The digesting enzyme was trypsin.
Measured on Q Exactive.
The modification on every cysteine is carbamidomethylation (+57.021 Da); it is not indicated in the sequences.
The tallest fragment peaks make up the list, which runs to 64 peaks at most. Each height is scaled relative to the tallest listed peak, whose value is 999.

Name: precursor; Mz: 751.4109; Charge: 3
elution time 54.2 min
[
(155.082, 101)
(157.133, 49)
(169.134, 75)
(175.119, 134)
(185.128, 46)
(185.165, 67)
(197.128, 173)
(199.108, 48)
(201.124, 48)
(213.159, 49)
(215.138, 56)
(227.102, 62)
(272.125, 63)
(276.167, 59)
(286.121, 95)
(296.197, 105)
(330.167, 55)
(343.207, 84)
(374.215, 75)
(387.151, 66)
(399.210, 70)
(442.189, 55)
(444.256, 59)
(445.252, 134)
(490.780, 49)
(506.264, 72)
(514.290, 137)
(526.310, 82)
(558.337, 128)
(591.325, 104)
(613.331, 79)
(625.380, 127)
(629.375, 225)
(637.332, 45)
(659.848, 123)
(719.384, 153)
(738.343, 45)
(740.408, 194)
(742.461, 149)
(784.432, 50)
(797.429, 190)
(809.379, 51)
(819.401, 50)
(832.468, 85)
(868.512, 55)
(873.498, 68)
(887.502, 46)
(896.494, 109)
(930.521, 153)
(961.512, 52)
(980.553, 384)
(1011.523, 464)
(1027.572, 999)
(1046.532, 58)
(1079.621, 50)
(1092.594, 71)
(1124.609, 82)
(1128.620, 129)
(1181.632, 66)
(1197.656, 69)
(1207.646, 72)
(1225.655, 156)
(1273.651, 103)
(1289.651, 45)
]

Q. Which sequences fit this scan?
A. ARGVAAVDGVDLTPGMLALAAQR
Certainty: firm, 99%

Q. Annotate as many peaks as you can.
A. [(175.119, "y1"), (374.215, "y3"), (445.252, "y4"), (558.337, "y5"), (629.375, "y6"), (742.461, "y7"), (873.498, "y8"), (930.521, "y9"), (1027.572, "y10"), (514.290, "y10++"), (1128.620, "y11"), (526.310, "b6"), (625.380, "b7"), (740.408, "b8"), (797.429, "b9"), (896.494, "b10"), (1011.523, "b11"), (506.264, "b11++"), (1124.609, "b12"), (1225.655, "b13"), (613.331, "b13++"), (1207.646, "b13-H2O"), (1197.656, "a13"), (155.082, "internal PG"), (197.128, "internal LT-H2O"), (199.108, "internal TP"), (215.138, "internal LT"), (272.125, "internal VDG"), (286.121, "internal PGM"), (330.167, "internal DLT"), (387.151, "internal DGVD")]
Apparently also in the isolation window: ALANWDPAAAPSQEIQFTPAR [z=3] - b2 185.128, y3 343.207, y4 444.256, y5 591.325, y6 719.384, y7 832.468, y8 961.512, y11 1273.651